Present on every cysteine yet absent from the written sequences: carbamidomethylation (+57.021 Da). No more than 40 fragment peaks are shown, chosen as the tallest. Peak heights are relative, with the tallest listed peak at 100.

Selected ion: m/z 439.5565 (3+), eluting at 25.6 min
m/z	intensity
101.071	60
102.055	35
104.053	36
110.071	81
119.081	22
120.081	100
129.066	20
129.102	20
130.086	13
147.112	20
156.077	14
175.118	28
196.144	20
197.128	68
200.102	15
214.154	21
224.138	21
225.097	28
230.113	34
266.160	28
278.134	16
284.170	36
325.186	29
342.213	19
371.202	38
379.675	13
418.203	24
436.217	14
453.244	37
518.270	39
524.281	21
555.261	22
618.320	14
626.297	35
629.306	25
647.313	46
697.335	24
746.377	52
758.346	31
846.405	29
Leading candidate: QLTQAQEFSHK - 0.99
Mods: none
Formula: C57H89N17O19
Monoisotopic mass: 1315.6521 Da
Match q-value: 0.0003
Peak assignments:
| m/z | ion |
|---|---|
| 120.081 | Imm-F |
| 110.071 | Imm-H |
| 101.071 | a1 |
| 647.313 | y5 |
| 518.270 | y4 |
| 371.202 | y3 |
| 453.244 | b4-H2O |
| 284.170 | y2 |
| 102.055 | Imm-E |
| 230.113 | internal TQ |
| 758.346 | y6-NH3 |
| 325.186 | b3-H2O |
| 846.405 | y7 |
| 225.097 | internal SH |
| 629.306 | y5-H2O |
| 224.138 | b2-H2O |
| 214.154 | a2 |
| 524.281 | b5-H2O |
| 129.102 | y1-H2O |
| 147.112 | y1 |
| 200.102 | internal QA |
| 379.675 | y6-NH3(2+) |
| 130.086 | y1-NH3 |
Further peaks fit a co-eluting peptide: KHEAFESDLAAHQDR/4 at m/z 439.21, with y1 175.118, b2 266.160, y3 418.203, y4 555.261, y5 626.297, y6 697.335

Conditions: This sample is of Bos taurus origin. Conditions of this sample: strain: TBL20 (BL20 infected with Theileria annulata Hissar); material: extracellular vesicles from culture supernatant; treatment: Theileria annulata infection; time: 12 hours conditioning; medium: RPMI with 20% EV-depleted fetal calf serum; extract: ultracentrifugation EV pellet, tryptic digest. Proteolysis: trypsin. Instrument: Q Exactive.